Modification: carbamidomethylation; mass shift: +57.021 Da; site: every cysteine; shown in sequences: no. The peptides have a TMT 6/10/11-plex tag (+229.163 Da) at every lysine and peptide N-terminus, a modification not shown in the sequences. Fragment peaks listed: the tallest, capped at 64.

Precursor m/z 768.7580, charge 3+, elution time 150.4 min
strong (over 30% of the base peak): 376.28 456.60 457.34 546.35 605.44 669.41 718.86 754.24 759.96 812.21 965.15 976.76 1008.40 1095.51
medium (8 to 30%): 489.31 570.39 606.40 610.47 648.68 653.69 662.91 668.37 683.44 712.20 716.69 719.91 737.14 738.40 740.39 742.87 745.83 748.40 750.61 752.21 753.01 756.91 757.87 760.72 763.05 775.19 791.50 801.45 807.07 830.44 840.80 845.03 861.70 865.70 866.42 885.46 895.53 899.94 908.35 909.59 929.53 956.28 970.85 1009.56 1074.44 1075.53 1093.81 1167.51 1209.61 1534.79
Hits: {"EEFLFLSPNLDSHGLK": 0.99}
Chemical formula: C101[13C]8H168N22[15N]2O30 | Theoretical neutral mass: 2303.2567 Da | Precursor error: -2.0 ppm | Share of listed intensity explained: 30% | Source protein: Uncharacterized protein C3orf38 (C3orf38, Q5JPI3) | Protein positions: 208-223
Fragment ions: y1+ 376.28, y2+ 489.31, y3+ 546.35, y9++ 605.44, b9++ 653.69, y4+ 683.44, b4+ 748.40, parent-H2O+++ 763.05, y6+ 885.46, b5+ 895.53, b14++ 908.35, b15++ 965.15, b6+ 1008.40, b6+ 13C 1009.56, b7+ 1095.51, y9+ 1209.61, b11+ 1534.79

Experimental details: Source species: Homo sapiens. Peptides were generated by digestion with trypsin. Setup: Orbitrap Fusion, CID. Expect fragment mass errors of up to 0.5 m/z.